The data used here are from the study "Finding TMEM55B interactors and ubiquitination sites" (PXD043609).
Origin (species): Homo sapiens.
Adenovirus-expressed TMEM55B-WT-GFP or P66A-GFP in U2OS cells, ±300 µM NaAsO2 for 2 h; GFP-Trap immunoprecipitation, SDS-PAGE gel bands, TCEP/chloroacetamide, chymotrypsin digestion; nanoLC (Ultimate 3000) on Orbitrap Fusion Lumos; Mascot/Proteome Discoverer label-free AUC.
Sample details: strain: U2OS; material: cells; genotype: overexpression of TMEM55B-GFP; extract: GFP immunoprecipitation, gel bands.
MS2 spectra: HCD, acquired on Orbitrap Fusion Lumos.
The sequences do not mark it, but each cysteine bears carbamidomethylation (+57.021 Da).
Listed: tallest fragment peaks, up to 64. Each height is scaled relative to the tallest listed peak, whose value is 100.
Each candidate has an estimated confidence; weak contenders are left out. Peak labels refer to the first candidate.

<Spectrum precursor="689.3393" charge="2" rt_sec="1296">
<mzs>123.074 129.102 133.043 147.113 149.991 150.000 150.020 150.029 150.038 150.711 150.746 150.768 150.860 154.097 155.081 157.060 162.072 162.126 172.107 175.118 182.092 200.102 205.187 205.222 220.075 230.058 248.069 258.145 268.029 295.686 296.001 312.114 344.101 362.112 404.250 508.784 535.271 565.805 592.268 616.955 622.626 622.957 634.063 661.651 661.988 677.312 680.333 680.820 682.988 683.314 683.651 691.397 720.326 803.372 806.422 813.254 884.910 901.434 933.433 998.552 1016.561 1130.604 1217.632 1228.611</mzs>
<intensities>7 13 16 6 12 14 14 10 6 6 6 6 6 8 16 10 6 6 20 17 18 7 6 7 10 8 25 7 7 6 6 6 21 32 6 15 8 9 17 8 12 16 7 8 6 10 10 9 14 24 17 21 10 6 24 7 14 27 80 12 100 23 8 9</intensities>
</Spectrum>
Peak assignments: y1+ 147.113; y3+ 404.250; y6+ 691.397; y7+ 806.422; y9+ 1016.561; y9++ 508.784; y10+ 1130.604; y10++ 565.805; y11+ 1217.632; b2+ 248.069; b3+ 362.112; y1-H2O+ 129.102; y2-H2O+ 258.145; y9-H2O+ 998.552; b2-H2O+ 230.058; b3-H2O+ 344.101; a1+ 133.043; a2+ 220.075; precursor-H2O++ 680.333; precursor-NH3++ 680.820
Shortlist:
#1 CSNPLDTSVKEK, probability 99%
Modified residues: only the fixed ones; Theoretical neutral mass: 1376.6606 Da; Mass error: +2.5 ppm; Matched intensity: 41%; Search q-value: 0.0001; Protein match: CTP synthase 1 (CTPS1, P17812); Precursor neutral mass: 1376.664 Da; Order not shown by the fragments: P4-L5, T7-V9, K10-E11